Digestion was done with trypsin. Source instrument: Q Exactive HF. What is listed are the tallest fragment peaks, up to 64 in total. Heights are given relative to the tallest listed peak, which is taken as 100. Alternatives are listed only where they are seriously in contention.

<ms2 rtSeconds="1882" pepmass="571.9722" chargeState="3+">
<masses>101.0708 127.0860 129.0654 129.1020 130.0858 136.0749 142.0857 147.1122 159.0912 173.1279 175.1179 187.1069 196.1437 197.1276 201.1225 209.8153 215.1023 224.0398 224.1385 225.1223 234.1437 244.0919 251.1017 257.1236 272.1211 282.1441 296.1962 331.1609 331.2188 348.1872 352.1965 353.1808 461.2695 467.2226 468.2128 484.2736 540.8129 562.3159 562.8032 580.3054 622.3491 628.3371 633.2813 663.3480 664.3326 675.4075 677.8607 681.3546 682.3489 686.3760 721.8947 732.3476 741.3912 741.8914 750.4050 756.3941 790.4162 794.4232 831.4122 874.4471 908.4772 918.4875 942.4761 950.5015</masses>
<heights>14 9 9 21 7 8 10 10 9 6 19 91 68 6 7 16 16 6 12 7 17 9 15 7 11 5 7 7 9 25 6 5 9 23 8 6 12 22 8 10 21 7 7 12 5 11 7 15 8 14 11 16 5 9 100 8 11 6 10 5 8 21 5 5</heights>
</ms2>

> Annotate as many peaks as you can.
175.1179 (y1 +R), 331.2188 (y2 +R), 484.2736 (y8^2), 540.8129 (y9^2 +I), 622.3491 (y10^2 +Y), 686.3760 (y11^2 +Q), 721.8947 (y12^2 +A), 750.4050 (y13^2 +G), 215.1023 (b2 +DV), 272.1211 (b3 +G), 677.8607 (y11-NH3^2), 741.8914 (y13-NH3^2), 187.1069 (a2), 257.1236 (int. GAQ), 101.0708 (immonium Q), 136.0749 (immonium Y)

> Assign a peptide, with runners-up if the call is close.
DVGAQYIIIGHSERR
Estimated probability: 99%

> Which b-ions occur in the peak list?
b2 and b3.

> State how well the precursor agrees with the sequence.
theoretical_mz=571.9725; error=-0.6 ppm.

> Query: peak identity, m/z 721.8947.
mz=721.8947; ion=y12^2; description=the last 12 residues (AQYIIIGHSERR), charge 2+